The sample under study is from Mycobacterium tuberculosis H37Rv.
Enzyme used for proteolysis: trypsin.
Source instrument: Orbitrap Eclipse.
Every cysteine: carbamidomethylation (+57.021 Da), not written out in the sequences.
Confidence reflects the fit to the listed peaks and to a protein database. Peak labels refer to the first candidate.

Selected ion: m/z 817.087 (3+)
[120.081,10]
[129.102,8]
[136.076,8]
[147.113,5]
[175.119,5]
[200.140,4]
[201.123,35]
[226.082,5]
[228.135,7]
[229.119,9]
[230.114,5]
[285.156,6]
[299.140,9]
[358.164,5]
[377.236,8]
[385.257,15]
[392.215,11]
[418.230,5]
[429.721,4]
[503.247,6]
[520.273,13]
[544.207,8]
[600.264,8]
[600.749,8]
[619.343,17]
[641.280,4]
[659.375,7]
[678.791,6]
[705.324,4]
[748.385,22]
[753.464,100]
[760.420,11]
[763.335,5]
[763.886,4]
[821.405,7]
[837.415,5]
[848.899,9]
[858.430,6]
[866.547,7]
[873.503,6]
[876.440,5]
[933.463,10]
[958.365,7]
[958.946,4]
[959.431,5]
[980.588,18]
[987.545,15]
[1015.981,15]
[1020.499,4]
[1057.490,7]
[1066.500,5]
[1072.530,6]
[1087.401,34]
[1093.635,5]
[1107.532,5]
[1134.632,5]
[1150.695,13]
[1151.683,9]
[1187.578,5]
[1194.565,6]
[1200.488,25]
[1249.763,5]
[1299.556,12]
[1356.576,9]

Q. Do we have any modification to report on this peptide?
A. Yes. Mods: oxidation on M5.

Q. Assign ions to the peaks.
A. y1 +R at 175.12 | y3 +PL at 385.26 | y7 at 753.46 | y7 2+ at 377.24 | y8 +I at 866.55 | y9 +N at 980.59 | y11 +GL at 1150.70 | y12 +V at 1249.76 | b5 at 641.28 | b8 +SDD at 958.37 | b9 +E at 1087.40 | b9 2+ at 544.21 | b10 +I at 1200.49 | b10 2+ at 600.75 | b11 +V at 1299.56 | b12 +G at 1356.58 | b12 2+ at 678.79 | b15 2+ +LNI at 848.90 | b20-H2O 2+ at 1072.53 | LN-CO internal at 200.14 | LN internal at 228.14 | GLN internal at 285.16

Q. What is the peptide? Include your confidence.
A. HLDQM(+15.99)SDDEIVGLNIPTGIPLR
Match probability: 0.99
Probably co-isolated: DIENQYETQITQIEHEVSSSGQEVQSSAK, charge 4, m/z 816.88; its peaks: y1 at 147.11 | b2 at 229.12 | b3 at 358.16 | y4 at 392.22 | y5 at 520.27 | b5 at 600.26 | y6 at 619.34 | y7 at 748.39 | y8 at 876.44 | y9 at 933.46 | y10 at 1020.50 | y11 at 1107.53 | y12 at 1194.57